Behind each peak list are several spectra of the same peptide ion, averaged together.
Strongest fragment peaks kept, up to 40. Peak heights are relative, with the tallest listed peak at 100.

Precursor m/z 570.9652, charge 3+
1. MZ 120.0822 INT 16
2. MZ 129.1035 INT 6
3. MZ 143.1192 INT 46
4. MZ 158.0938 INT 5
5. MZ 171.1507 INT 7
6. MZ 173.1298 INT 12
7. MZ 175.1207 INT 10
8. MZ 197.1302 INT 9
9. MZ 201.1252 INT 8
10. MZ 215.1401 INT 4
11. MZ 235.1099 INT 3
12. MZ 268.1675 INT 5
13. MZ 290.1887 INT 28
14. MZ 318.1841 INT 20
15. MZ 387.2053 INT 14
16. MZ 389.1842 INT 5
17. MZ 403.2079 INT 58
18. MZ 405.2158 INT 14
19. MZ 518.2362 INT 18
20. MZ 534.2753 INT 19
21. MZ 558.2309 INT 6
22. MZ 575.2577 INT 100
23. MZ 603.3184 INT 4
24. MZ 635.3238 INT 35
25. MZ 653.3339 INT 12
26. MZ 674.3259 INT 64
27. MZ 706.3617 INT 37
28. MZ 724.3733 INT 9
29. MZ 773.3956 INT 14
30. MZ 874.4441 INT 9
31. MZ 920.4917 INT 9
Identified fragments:
ion	m/z
y1 +R	175.1207
y4 +GNG	403.2079
y5 +D	518.2362
y6 +G	575.2577
y7 +V	674.3259
y8 +V	773.3956
y8(2+)	387.2053
y9 +T	874.4441
b2 +[Carbamidomethyl]-IF	318.1841
b3 +S	405.2158
b5 +FT	653.3339
b6 +A	724.3733
y1-17	158.0938
y6-17	558.2309
b4-18	534.2753
b5-18	635.3238
b6-18	706.3617
b8-18	920.4917
a1	143.1192
a2	290.1887
int(TV-28)	173.1298
int(LT-18)	197.1302
int(TV)	201.1252
int(LT)	215.1401
int(FS)	235.1099
imm F	120.0822
Proposed sequence: [Carbamidomethyl]-IFSFTALTVVGDGNGR (0.99)
Modifications: carbamidomethylation on the N-terminus | Theoretical neutral mass: 1709.8737 Da | Source protein: Small ribosomal subunit protein uS5 (rpsE, P0A7W1) | Location: 30-45 | Order not fixed by the main ion series: I1-F2, F4-T5, G13-G15

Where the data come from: Sample origin: Escherichia coli. These are HCD spectra.